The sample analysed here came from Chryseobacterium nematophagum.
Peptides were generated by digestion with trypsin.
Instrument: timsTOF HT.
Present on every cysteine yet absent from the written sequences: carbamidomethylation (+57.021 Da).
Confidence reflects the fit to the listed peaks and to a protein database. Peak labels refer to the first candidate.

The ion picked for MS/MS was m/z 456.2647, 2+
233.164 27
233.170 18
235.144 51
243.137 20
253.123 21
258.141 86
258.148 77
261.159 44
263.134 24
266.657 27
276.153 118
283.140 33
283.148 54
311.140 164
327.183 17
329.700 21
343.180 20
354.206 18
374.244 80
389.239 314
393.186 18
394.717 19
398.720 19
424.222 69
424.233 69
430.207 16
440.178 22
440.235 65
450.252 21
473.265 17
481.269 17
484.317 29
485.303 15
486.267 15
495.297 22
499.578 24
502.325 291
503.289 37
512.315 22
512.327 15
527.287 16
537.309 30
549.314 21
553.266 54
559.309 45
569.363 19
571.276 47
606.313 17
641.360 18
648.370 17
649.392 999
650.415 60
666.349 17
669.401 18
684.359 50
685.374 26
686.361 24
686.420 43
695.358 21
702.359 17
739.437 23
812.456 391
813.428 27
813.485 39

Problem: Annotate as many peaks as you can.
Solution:
y5 649.392
y6 812.456
y3 389.239
y4 502.325
int(YF) 311.140
y2 276.153
y2-H2O 258.141
int(FII) 374.244
int(YFI) 424.222
a2 235.144
int(FI) 261.159
int(FIIE) 503.289
int(YFII) 537.309
y4-H2O 484.317
int(FI-CO) 233.164
b2 263.134
y4-NH3 485.303

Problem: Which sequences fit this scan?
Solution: VYFIIEK 0.99

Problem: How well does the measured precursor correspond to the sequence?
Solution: The error is -1.7 ppm relative to the theoretical m/z of 456.2655.